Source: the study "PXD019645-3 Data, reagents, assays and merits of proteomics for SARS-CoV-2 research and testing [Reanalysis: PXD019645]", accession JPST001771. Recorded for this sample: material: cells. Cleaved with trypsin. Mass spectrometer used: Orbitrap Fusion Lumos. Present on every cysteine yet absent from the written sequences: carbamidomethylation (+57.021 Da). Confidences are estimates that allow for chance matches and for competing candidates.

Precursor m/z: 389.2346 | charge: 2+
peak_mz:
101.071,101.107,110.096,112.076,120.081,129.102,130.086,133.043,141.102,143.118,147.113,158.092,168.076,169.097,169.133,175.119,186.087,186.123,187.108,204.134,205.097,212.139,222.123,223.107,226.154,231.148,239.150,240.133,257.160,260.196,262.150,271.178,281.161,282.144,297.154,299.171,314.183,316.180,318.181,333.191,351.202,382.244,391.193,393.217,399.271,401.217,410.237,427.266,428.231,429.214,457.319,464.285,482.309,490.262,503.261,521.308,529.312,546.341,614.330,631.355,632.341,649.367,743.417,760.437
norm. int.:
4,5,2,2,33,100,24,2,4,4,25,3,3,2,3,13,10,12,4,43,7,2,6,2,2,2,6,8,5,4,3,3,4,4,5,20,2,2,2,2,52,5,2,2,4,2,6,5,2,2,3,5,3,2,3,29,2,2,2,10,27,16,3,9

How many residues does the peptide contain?
7 residues long.

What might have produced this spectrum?
KQGIFGK, confident

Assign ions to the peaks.
129.102: y1-H2O, 351.202: y3, 204.134: y2, 120.081: Imm-F, 521.308: y5, 632.341: y6-NH3, 147.113: y1, 130.086: y1-NH3, 299.171: internal-QGI, 649.367: y6, 186.123: y2-H2O, 631.355: b6, 186.087: internal-QG, 240.133: b2-NH3, 205.097: internal-FG, 410.237: b4-NH3, 239.150: b2-H2O, 464.285: y4, 297.154: b3-NH3, 101.107: a1, 257.160: b2, 427.266: b4, 399.271: a4, 187.108: y2-NH3, 101.071: Imm-Q, 158.092: internal-QG-CO, 314.183: b3, 333.191: y3-H2O, 318.181: internal-GIF, 316.180: b6++, 614.330: b6-NH3

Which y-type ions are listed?
y1, y2, y3, y4, y5 and y6.

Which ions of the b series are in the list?
b2, b3, b4 and b6.

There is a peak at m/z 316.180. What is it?
m/z 316.180 is labelled b6++, which refers to the first 6 residues (KQGIFG), charge 2+.